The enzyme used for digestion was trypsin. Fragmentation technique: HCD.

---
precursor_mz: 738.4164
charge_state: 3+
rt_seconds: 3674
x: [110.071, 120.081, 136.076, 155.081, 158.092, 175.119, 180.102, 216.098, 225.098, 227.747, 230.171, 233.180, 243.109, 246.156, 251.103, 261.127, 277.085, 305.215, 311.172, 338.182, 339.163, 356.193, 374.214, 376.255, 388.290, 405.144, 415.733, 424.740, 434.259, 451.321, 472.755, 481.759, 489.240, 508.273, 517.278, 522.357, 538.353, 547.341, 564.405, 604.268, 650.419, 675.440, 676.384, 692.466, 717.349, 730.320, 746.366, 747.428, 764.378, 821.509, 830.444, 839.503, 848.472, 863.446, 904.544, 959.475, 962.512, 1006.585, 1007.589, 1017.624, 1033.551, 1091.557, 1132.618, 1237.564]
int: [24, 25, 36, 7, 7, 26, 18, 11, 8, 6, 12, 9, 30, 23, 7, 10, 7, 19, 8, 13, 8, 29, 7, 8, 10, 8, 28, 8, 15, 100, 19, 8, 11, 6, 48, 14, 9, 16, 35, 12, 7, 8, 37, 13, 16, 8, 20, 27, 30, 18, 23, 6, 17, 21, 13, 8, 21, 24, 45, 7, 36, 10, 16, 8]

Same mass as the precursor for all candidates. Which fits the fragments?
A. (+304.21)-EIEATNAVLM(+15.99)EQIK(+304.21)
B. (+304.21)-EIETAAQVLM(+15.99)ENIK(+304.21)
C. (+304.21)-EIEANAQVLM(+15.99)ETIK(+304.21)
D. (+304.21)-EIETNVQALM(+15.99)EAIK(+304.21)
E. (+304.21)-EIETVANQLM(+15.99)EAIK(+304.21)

(+304.21)-EIEATNAVLM(+15.99)EQIK(+304.21), listed as A. Count of matched b and y ions: 12 for A, 6 for B, 6 for C, 5 for D and 5 for E.

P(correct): 0.99
Assignments: 305.215 -> intact tag; 405.144 -> internal M(+15.99)EQ; 434.259 -> b1; 451.321 -> y1; 547.341 -> b2; 564.405 -> y2; 675.440 -> y3-NH3; 676.384 -> b3; 692.466 -> y3; 747.428 -> b4; 821.509 -> y4; 848.472 -> b5; 904.544 -> y5-CH4SO; 962.512 -> b6; 1017.624 -> y6-CH4SO; 1033.551 -> b7; 1132.618 -> b8
Probable second peptide in the scan: (+304.21)-AEDGSVIDYELIDQDAR, charge 3, m/z 738.37; its peaks: 175.119 -> y1; 246.156 -> y2; 489.240 -> y4; 604.268 -> y5; 764.378 -> b5; 830.444 -> y7; 863.446 -> b6; 1091.557 -> b8